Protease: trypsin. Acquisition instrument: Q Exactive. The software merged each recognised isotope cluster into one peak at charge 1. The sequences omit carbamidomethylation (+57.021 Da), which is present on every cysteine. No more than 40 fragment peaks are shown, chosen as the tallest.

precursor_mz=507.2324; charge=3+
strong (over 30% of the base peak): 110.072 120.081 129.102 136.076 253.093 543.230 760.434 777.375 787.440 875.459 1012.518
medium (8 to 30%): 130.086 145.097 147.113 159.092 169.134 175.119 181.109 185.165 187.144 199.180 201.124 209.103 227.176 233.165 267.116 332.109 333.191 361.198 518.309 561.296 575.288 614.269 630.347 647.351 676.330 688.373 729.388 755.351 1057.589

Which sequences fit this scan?
HAYGNAETDDLWK [99%]

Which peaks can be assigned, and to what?
147.113 → y1
333.191 → y2
676.330 → y5
777.375 → y6
209.103 → b2
543.230 → b5
614.269 → b6
129.102 → y1-H2O
130.086 → y1-NH3
181.109 → a2
332.109 → internal-TDD
110.072 → Imm-H
136.076 → Imm-Y
159.092 → Imm-W

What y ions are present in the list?
y1, y2, y5 and y6.

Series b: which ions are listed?
b2, b5 and b6.

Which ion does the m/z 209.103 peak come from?
The ion b2 gives the peak at m/z 209.103; it corresponds to the first 2 residues (HA), charge 1+.

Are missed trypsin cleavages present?
Count: 0.